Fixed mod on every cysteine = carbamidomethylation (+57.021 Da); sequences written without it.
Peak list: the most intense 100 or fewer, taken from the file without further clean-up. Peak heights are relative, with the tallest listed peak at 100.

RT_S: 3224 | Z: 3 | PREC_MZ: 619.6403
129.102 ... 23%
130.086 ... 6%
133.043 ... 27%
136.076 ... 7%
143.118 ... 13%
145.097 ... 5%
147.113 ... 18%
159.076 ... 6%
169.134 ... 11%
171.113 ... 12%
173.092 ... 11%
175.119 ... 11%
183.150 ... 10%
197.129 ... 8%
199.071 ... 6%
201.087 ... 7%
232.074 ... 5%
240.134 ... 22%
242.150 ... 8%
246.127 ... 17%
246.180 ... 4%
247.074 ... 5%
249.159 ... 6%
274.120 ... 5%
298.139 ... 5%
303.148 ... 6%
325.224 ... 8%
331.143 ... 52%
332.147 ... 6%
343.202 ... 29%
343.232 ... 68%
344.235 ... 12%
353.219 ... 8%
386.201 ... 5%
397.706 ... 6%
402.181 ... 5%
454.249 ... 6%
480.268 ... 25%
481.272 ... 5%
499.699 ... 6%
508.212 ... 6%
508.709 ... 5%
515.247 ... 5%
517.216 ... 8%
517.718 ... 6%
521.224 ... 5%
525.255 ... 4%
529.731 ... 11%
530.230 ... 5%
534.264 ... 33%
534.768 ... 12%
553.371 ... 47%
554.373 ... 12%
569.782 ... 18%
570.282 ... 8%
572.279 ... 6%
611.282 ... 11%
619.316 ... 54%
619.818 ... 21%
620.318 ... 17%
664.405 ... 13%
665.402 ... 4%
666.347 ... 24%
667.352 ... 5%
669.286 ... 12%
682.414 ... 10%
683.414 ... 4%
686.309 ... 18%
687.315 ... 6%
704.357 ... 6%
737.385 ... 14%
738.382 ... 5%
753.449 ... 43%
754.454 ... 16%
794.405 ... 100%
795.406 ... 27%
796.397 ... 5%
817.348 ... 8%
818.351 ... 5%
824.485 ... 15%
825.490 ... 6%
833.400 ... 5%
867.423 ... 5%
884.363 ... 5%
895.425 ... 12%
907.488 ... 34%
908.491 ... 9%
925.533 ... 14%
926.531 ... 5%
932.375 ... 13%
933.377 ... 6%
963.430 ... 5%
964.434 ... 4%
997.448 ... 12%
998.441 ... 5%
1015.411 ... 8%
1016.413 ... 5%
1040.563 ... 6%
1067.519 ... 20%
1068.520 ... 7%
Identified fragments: 147.113 (y1), 246.180 (y2), 343.232 (y3), 553.371 (y5), 682.414 (y6), 753.449 (y7), 824.485 (y8), 925.533 (y9), 1040.563 (y10), 386.201 (b3), 515.247 (b4), 686.309 (b6), 817.348 (b7), 932.375 (b8), 517.216 (b9++), 129.102 (y1-H2O), 130.086 (y1-NH3), 325.224 (y3-H2O), 664.405 (y6-H2O), 240.134 (b2-NH3), 669.286 (b6-NH3), 1015.411 (b9-H2O), 508.212 (b9-H2O++), 298.139 (int. AEP), 344.235 (y3 isotope), 508.709 (b9-H2O++ isotope), 517.718 (b9++ isotope), 554.373 (y5 isotope), 683.414 (y6 isotope), 687.315 (b6 isotope), 754.454 (y7 isotope), 818.351 (b7 isotope), 825.490 (y8 isotope), 926.531 (y9 isotope), 933.377 (b8 isotope), 1016.413 (b9-H2O isotope)
Candidates:
- KQEEGNMDTAAEPIPVK 0.99
Modified residues: none
Calculated monoisotopic mass: 1855.8986 Da
Matched intensity: 36%
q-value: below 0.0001
Protein match: Nuclear autoantigenic sperm protein (NEMVEDRAFT_v1g245662, A7SJG6)
Residues: 396-412
Protein's organism: Nematostella vectensis
Neutral mass: 1855.899 Da
Residues whose order the peaks leave open: K1-E3, G5-N6, P13-I14

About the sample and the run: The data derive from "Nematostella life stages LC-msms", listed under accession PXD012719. The biological material was derived from Nematostella vectensis. Proteins were digested with trypsin. Spectra from Q Exactive, fragmentation method HCD.